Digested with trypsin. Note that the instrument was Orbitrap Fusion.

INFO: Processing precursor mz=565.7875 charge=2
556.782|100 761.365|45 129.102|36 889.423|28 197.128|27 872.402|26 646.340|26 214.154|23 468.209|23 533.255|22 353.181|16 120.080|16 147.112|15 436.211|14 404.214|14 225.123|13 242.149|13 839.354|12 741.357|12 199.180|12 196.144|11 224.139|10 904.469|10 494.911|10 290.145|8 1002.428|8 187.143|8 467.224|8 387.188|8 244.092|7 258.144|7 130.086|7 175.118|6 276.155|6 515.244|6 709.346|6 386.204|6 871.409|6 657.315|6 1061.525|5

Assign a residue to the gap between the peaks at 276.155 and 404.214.
With a residue mass of 128.059, glutamine (Q) matches the gap of 128.059.

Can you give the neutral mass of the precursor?
Result 1129.560 Da; calc: (m/z − 1.00728) × 2.

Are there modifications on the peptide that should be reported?
No modification to report.

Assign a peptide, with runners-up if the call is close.
QLQDLEQEK
Assignment confidence: very strong
Competing matches: none found

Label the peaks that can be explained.
147.112 → y1+ +K
276.155 → y2+ +E
404.214 → y3+ +Q
533.255 → y4+ +E
646.340 → y5+ +L
761.365 → y6+ +D
889.423 → y7+ +Q
242.149 → b2+ +QL
129.102 → y1-H2O+
130.086 → y1-NH3+
258.144 → y2-H2O+
386.204 → y3-H2O+
387.188 → y3-NH3+
515.244 → y4-H2O+
871.409 → y7-H2O+
872.402 → y7-NH3+
436.211 → y7-H2O++
224.139 → b2-H2O+
225.123 → b2-NH3+
353.181 → b3-NH3+
467.224 → b4-H2O+
468.209 → b4-NH3+
709.346 → b6-H2O+
214.154 → a2+
556.782 → precursor-H2O++
244.092 → int(QD)